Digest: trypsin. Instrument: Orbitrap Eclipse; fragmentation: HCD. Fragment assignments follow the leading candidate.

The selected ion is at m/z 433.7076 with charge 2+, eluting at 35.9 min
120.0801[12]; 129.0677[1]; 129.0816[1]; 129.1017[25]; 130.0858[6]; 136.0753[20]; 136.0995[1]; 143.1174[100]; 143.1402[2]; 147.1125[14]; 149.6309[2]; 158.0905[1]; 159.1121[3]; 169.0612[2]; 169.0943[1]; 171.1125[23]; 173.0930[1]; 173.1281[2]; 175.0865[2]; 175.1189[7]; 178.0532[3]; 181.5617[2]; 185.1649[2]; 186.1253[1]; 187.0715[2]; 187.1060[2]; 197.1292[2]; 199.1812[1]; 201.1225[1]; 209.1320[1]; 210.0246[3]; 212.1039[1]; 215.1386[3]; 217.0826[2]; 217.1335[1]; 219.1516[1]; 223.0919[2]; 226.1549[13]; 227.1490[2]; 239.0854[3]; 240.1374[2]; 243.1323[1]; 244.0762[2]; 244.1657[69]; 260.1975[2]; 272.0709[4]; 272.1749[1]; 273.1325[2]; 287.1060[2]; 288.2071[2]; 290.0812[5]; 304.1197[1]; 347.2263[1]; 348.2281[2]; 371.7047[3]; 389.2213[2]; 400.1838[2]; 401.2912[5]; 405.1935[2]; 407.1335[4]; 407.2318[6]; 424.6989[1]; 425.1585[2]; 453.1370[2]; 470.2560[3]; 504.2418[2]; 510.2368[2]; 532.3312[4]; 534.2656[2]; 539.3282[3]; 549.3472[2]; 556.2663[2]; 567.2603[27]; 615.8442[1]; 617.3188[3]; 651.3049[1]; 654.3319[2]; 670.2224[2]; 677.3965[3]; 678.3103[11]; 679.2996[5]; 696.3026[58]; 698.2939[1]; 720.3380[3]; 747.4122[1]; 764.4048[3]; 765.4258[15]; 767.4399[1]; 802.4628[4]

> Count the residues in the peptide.
It has 8 residues.

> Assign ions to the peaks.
{"147.1125": "y(1) +K", "244.1657": "y(2) +P", "407.2318": "y(3) +Y", "510.2368": "y(4) +C", "567.2603": "y(5) +G", "696.3026": "y(6) +E", "405.1935": "y(7)^2 +L", "171.1125": "b(2) +GL", "129.1017": "y(1)-18", "130.0858": "y(1)-17", "226.1549": "y(2)-18", "389.2213": "y(3)-18", "143.1174": "a(2)", "424.6989": "p-18^2", "169.0612": "internal EG-18", "187.0715": "internal EG", "215.1386": "internal LE-28", "243.1323": "internal LE", "272.0709": "internal EGC-18", "290.0812": "internal EGC", "136.0753": "Y immonium"}

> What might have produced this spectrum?
1) GLEGCYPK [99%]